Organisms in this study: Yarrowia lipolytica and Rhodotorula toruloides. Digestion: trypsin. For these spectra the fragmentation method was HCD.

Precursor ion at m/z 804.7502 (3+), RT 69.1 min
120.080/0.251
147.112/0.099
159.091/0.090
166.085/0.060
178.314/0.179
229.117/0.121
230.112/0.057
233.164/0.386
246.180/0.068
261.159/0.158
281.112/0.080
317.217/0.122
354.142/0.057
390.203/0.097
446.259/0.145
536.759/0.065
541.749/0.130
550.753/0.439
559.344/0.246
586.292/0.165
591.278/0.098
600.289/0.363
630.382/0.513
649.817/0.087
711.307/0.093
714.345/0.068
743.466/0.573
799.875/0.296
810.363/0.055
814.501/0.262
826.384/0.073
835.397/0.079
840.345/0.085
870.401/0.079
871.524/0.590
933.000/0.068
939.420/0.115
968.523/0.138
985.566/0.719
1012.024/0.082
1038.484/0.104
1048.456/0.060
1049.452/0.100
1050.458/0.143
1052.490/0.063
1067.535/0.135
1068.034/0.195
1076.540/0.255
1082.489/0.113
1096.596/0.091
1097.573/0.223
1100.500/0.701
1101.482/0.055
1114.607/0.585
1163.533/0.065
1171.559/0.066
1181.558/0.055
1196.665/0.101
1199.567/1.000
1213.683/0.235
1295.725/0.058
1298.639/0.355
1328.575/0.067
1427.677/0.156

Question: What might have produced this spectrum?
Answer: FLESAGHQTEVVENGALALEAVK
Reliability: near certain
Alternatives: none close

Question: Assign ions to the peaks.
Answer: imm. F (120.080), y1 (147.112), int(EV) (229.117), int(QT) (230.112), a2 (233.164), y2 (246.180), b2 (261.159), y3 (317.217), b3 (390.203), y4 (446.259), b10-H2O++ (541.749), b10++ (550.753), y5 (559.344), b11-H2O++ (591.278), b11++ (600.289), y6 (630.382), b12++ (649.817), b13++ (714.345), y7 (743.466), b15++ (799.875), y8 (814.501), b16-H2O++ (826.384), b16++ (835.397), b8 (870.401), y9 (871.524), y18++ (933.000), y10 (985.566), y20++ (1012.024), y21-H2O++ (1067.535), y21-NH3++ (1068.034), y21++ (1076.540), b10-H2O (1082.489), y11-H2O (1096.596), y11-NH3 (1097.573), b10 (1100.500), y11 (1114.607), b11-H2O (1181.558), b11 (1199.567), y12 (1213.683), y13-NH3 (1295.725), b12 (1298.639), b13 (1427.677)

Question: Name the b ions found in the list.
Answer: b2, b3, b8, b10, b11, b12, b13, b15 and b16.